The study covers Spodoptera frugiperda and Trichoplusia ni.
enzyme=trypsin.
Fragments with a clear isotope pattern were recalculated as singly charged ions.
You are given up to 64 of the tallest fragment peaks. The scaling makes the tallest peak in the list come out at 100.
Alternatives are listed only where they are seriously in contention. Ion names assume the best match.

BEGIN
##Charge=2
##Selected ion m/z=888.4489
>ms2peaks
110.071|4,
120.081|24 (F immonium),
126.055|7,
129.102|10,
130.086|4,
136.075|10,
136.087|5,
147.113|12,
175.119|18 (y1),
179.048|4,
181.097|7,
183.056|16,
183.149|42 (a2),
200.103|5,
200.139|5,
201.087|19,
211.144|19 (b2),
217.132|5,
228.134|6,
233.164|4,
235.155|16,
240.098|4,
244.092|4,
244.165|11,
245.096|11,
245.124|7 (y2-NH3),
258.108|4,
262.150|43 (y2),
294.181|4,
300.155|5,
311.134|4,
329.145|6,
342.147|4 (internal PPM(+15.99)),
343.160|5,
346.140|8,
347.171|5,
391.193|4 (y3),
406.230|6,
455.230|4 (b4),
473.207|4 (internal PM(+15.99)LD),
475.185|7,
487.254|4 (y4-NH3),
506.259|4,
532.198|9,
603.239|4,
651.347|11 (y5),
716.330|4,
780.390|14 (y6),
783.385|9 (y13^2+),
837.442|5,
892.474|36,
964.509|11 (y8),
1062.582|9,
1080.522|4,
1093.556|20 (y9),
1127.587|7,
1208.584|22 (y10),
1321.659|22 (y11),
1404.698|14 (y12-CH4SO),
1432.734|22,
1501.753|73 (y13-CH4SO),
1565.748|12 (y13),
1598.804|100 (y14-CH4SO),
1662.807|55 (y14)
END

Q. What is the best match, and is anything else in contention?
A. LPPM(+15.99)LDEAIEFLESR
Reliability: 0.99
Other contenders: nothing close

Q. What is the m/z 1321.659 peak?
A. Assignment for m/z 1321.659: y11, i.e. the last 11 residues (LDEAIEFLESR), charge 1+.

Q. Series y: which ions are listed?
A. y1, y2, y3, y5, y6, y8, y9, y10, y11, y13 and y14.